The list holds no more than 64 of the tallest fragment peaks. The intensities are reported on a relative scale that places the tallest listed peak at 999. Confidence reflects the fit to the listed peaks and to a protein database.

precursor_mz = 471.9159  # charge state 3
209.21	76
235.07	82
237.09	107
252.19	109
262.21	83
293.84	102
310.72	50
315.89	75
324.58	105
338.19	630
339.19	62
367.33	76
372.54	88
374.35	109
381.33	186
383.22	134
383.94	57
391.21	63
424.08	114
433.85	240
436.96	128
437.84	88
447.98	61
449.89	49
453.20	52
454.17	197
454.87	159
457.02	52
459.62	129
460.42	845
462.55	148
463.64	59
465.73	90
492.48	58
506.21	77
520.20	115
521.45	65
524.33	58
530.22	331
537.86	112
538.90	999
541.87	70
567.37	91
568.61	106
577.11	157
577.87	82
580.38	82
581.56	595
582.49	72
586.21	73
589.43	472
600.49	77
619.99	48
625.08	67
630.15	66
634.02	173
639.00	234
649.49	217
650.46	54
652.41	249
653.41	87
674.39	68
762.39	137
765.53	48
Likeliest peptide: HVSSLKLEEESR
Chance of being right: 0.99
Precursor mass error: -0.1 ppm
Share of listed intensity explained: 25%
Bond coverage: 8 of 11
Precursor neutral mass: 1412.726 Da
Fragment ions:
a2 209.21
b2 237.09
y2 262.21
b7 2+ or a4 383.22
y3 391.21
b8 2+ 447.98
b5-H2O 506.21
y4 520.20
b5 524.33
b10 2+ 577.11
y10 2+ 589.43
y11 2+ 639.00
y5 649.49
y5 isotope 650.46
b6 652.41
b6 isotope 653.41
y6 762.39
b7 765.53

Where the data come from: The sample was taken from Staphylococcus aureus subsp. aureus str. Newman. Sample conditions: strain: Newman; material: cells; medium: chemically defined medium without methionine; treatment: methionine addition after methionine deprivation; dose: 10 mM methionine; time: 240 min after methionine addition; method: Orbitrap Elite, label-free. Protein digestion was performed with trypsin. These are CID spectra. Expect fragment mass errors of up to 0.5 m/z.